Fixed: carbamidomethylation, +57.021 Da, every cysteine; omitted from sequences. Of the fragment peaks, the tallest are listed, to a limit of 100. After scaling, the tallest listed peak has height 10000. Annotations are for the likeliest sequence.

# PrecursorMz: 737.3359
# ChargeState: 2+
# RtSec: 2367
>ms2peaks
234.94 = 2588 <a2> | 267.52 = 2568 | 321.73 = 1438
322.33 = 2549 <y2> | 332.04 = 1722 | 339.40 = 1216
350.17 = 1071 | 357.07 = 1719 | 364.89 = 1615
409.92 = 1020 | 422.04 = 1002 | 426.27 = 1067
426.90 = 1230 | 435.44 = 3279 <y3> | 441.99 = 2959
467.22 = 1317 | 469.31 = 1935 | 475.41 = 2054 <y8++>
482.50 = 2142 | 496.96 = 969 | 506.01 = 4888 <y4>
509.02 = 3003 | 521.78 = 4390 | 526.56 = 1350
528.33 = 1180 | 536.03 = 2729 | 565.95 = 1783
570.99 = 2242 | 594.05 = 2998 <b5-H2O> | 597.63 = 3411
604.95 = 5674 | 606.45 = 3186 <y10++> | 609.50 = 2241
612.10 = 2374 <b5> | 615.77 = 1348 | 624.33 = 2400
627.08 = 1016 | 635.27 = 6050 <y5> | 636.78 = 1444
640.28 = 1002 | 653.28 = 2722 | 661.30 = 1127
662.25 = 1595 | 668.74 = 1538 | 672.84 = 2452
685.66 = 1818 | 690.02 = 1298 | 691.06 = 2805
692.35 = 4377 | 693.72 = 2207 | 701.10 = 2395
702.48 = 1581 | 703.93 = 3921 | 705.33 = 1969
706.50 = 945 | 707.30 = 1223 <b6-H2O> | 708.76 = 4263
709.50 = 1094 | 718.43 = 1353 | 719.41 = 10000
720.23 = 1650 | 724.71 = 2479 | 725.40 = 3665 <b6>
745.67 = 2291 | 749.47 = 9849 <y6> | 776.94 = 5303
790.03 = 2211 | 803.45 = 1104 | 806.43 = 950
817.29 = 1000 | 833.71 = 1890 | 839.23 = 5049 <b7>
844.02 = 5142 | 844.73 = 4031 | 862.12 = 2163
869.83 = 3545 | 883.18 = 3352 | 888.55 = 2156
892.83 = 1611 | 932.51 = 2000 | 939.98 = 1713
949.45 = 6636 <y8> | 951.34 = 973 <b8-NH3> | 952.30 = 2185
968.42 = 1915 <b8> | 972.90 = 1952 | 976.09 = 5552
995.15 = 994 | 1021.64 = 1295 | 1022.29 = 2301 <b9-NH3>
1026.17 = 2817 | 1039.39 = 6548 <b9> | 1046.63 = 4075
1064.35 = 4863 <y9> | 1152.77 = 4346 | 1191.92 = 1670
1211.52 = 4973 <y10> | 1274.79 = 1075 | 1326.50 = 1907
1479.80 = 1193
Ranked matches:
- DFFDSLNEAIM(+15.99)R (high, 99%)
Matched intensity: 30%
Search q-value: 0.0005
Source protein: Excitatory amino acid transporter 4 (Slc1a6, O35544)

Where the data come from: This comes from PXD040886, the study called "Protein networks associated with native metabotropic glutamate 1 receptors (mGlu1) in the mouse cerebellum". Taxon: Mus musculus. Digestion protease: trypsin. Note that the data were acquired on LTQ Orbitrap with CID fragmentation. Fragment tolerance: 0.5 m/z.